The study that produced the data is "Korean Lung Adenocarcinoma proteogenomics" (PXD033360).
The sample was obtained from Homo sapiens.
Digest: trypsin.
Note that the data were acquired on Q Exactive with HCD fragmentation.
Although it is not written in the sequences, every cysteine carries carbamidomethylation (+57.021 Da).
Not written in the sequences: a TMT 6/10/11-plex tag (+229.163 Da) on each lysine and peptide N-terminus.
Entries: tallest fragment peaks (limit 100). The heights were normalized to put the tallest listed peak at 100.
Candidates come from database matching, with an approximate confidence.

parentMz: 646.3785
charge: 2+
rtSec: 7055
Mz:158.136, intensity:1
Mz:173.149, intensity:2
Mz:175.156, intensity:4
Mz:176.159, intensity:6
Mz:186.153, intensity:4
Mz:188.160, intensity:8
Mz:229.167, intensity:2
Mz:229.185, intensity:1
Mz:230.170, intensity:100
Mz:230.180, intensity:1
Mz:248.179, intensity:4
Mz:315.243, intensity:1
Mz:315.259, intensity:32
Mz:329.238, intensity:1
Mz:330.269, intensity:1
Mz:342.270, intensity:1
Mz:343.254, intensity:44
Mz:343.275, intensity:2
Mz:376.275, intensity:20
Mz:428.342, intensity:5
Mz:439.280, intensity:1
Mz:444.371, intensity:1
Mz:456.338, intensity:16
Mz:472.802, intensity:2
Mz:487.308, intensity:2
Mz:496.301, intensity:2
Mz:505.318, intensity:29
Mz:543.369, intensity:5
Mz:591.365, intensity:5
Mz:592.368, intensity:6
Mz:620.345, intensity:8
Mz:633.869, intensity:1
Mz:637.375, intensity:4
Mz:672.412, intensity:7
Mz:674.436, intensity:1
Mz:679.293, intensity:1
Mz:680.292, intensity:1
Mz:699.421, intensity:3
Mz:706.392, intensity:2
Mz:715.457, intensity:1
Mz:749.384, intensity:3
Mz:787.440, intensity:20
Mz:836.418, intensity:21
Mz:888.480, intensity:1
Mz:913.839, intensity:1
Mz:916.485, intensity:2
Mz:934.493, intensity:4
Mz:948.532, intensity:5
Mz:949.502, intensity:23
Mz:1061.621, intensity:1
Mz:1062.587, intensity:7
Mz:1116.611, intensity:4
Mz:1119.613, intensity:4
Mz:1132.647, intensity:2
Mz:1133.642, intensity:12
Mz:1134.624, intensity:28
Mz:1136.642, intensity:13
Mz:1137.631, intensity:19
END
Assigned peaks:
376.28  y1
505.32  y2
620.35  y3
749.38  y4
836.42  y5
949.50  y6
343.25  b1
456.34  b2
543.37  b3
672.41  b4
787.44  b5
916.49  b6
487.31  y2-H2O
315.26  a1
428.34  a2
637.38  p-H2O++
230.17  cleaved tag
Peptide: IISEDEK
Estimated probability: 99%
Chemical formula: C51[13C]8H100N10[15N]2O19 | Monoisotopic mass: 1290.7437 Da | Bond coverage: 6 of 6 | Protein: Serine/threonine-protein kinase 10 (STK10, O94804) | Protein positions: 547-553 | Taxon: Homo sapiens | Neutral mass: 1290.742 Da